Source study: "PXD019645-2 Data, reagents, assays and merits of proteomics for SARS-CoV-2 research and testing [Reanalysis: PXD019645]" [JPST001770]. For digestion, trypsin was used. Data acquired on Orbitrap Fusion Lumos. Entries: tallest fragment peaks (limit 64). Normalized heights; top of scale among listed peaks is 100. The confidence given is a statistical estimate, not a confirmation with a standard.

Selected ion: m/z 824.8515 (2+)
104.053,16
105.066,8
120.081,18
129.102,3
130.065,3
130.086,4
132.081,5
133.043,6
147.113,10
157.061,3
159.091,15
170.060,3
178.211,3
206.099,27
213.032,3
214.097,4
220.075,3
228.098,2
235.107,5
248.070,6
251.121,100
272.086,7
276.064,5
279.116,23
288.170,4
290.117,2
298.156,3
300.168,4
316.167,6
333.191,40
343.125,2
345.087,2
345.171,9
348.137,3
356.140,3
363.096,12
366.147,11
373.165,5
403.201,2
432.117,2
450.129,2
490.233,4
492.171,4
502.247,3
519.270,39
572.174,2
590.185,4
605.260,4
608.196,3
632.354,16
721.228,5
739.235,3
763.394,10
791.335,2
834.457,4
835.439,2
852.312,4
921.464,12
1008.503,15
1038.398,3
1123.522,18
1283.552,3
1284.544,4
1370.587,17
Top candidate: MFSC(cam)DSSAMLWWK, confident, 99%
Molecular formula: C74H105N17O20S3
Precursor mass error: +0.0 ppm
Share of listed intensity explained: 77%
Backbone bonds with an ion: 10 of 12
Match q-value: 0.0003
Residues the ladder does not order: M1-F2, S7-A8
Fragment assignments:
104.053  M immonium
120.081  F immonium
129.102  y(1)-H2O
130.086  y(1)-NH3
133.043  C(cam) immonium
147.113  y(1)
159.091  W immonium
220.075  SC(cam)-CO internal
235.107  FS internal
248.070  SC(cam) internal
251.121  a(2)
276.064  C(cam)D internal
279.116  b(2)
290.117  SAM internal
300.168  LW internal
316.167  y(2)-NH3
333.191  y(2)
345.087  SC(cam)D-H2O internal
345.171  WW-CO internal
348.137  b(3)-H2O
363.096  SC(cam)D internal
366.147  b(3)
373.165  WW internal
403.201  SAML internal
450.129  SC(cam)DS internal
502.247  y(3)-NH3
519.270  y(3)
632.354  y(4)
763.394  y(5)
921.464  y(7)
1008.503  y(8)
1123.522  y(9)
1283.552  y(10)
1370.587  y(11)